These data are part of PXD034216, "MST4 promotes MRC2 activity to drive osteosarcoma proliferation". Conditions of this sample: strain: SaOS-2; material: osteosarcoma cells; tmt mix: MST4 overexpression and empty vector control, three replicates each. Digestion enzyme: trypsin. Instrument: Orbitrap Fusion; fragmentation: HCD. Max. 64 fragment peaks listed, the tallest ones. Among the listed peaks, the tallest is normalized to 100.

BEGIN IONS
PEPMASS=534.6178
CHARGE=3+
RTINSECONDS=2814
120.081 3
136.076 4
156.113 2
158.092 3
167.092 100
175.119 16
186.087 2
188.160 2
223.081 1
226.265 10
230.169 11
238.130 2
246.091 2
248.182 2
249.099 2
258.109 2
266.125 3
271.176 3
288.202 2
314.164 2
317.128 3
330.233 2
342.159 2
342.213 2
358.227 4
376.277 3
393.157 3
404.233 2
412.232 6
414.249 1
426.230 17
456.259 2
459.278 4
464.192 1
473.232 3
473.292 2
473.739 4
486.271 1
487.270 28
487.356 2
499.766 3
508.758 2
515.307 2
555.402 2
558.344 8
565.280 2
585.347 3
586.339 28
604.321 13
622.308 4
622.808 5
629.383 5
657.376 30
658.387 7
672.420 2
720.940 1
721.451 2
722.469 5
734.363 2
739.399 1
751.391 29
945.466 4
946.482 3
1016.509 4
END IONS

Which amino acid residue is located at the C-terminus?
R, arginine.

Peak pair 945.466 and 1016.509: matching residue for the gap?
Spacing 71.043 -> alanine (A), residue mass 71.037.

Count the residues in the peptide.
A total of 12 residues.

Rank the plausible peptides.
1. [TMT6plex]-GAEVAH[Carbamidomethyl]FMNALR | 90%

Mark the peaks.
{"120.081": "imm(F)", "158.092": "y1-NH3", "175.119": "y1", "186.087": "int(NA)", "230.169": "whole tag", "238.130": "int(AH[Carbamidomethyl]-CO)", "246.091": "int(MN)", "266.125": "int(AH[Carbamidomethyl])", "271.176": "y2-NH3", "288.202": "y2", "317.128": "int(MNA)", "330.233": "a2", "342.213": "y3-NH3", "358.227": "b2", "393.157": "int(FMN)", "426.230": "b6 2+", "456.259": "y4-NH3", "459.278": "a3", "464.192": "int(FMNA)", "473.232": "y7 2+", "487.270": "b3", "499.766": "b7 2+", "508.758": "y8 2+", "558.344": "a4", "565.280": "b8 2+", "586.339": "b4", "604.321": "y5", "622.308": "b9 2+", "622.808": "y10 2+", "629.383": "a5", "657.376": "b5", "734.363": "y6-NH3", "751.391": "y6", "945.466": "y7", "1016.509": "y8"}

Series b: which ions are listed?
b2, b3, b4, b5, b6, b7, b8 and b9.

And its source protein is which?
5'-nucleotidase (NT5E, P21589), residues 98 to 109.

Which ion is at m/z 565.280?
That's b8 2+ at m/z 565.280, in other words the first 8 residues (GAEVAHFM), charge 2+.